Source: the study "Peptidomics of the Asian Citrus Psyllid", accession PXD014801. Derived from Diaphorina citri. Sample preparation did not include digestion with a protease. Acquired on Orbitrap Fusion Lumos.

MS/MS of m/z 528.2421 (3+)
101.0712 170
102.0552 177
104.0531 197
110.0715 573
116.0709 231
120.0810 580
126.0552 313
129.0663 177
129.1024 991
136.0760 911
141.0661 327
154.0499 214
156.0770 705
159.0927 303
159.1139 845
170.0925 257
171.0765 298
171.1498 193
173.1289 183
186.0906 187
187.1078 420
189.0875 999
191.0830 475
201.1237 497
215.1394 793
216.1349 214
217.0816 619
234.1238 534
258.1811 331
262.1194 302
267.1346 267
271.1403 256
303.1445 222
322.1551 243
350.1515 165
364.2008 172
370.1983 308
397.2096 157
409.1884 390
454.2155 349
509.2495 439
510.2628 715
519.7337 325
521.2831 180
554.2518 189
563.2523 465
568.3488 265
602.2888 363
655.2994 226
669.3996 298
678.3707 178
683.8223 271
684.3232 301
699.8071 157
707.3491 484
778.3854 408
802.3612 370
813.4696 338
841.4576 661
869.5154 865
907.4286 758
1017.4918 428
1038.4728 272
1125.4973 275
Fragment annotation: 102.0552: imm E | 110.0715: imm H | 120.0810: imm F | 136.0760: imm Y | 156.0770: y1 | 159.0927: imm W | 189.0875: a2 | 217.0816: b2 | 303.1445: y2 | 509.2495: y8 2+ | 554.2518: y4 | 563.2523: b9-H2O 2+ | 602.2888: y9 2+ | 655.2994: y5 | 683.8223: y10 2+ | 684.3232: y10 2+ isotope | 802.3612: y6 | 1017.4918: y8 | 1125.4973: b9-H2O
Leading candidate: SEYWSKFTNHFH 99%
Monoisotopic mass: 1581.7001 Da
Mass error: +2.8 ppm
Observed mass: 1581.704 Da